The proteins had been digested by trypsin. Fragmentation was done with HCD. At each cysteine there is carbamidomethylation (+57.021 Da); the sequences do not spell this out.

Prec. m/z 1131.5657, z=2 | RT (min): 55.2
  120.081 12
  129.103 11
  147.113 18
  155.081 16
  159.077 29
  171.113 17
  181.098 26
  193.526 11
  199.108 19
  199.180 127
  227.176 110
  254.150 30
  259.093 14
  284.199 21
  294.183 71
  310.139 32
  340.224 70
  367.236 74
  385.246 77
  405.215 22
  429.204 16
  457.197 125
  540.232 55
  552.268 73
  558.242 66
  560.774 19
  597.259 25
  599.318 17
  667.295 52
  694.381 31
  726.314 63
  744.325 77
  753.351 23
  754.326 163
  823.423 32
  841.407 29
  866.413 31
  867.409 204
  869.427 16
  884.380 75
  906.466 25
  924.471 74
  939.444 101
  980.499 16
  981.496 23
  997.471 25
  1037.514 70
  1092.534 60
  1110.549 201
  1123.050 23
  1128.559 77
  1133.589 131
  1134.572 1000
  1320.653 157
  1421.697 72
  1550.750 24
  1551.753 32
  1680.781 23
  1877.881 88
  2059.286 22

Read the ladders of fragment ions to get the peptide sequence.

Precursor (2+) at m/z 1131.5657: neutral mass 2261.117 Da.

The y ladder begins at 19.018 (water plus a proton) and is read from the C-terminus:
y1 147.113: +128.095 = K
y2 294.183: +147.070 = F
y4 552.268: +258.085 = maybe E + E
y5 667.295: +115.027 = maybe D
y6 754.326: +87.031 = S
y7 867.409: +113.083 = L/I
y8 980.499: +113.090 = L/I
y9 1037.514: +57.015 = G
y10 1134.572: +97.058 = P
y11 1320.653: +186.081 = W
y12 1421.697: +101.044 = T
y13 1550.750: +129.053 = E
y? 1877.881: +327.131 = a stretch of undetermined residues
Between the last y ion and the whole peptide (MH+): 384.24 = a stretch of undetermined residues

b series, reading in from the N-terminus, initial value a proton (1.007):
b2 227.176: +226.169 = maybe L/I + L/I
b3 284.199: +57.023 = G
b4 385.246: +101.047 = T
b? 1128.559: +743.313 = a stretch of undetermined residues

Partial sequence: [gap 226.169]GT[gap 327.131]ETWPGLLS[gap 115.027][gap 258.085]FK. I and L are not distinguished.

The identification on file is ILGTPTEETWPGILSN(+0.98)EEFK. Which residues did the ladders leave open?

The gap of 226.169 is IL, calculated 226.168.
The gap of 327.131 is PTE, calculated 327.143.
The gap of 115.027 is N(+0.98), calculated 115.027.
The gap of 258.085 is EE, calculated 258.085.
Its calculated mass is 2261.110 Da, and the precursor gives 2261.117.

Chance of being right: 99%
Peak assignments:
120.08 → imm(F)
129.10 → y1-H2O
147.11 → y1
155.08 → internal-PG
159.08 → internal-GT
171.11 → internal-LG
181.10 → internal-TP-H2O
199.11 → internal-TP
199.18 → a2
227.18 → b2
259.09 → internal-EE
284.20 → b3
294.18 → y2
367.24 → b4-H2O
385.25 → b4
405.22 → y3-H2O
457.20 → internal-PTEE
552.27 → y4
558.24 → internal-PTEET
667.30 → y5
694.38 → b7-H2O
744.33 → internal-PTEETW
754.33 → y6
823.42 → b8-H2O
867.41 → y7
924.47 → b9-H2O
939.44 → y16^2
980.50 → y8
1037.51 → y9
1110.55 → b10-H2O
1123.05 → parent-NH3^2
1128.56 → b10
1134.57 → y10
1320.65 → y11
1421.70 → y12
1550.75 → y13
1551.75 → y13 isotope
1877.88 → y16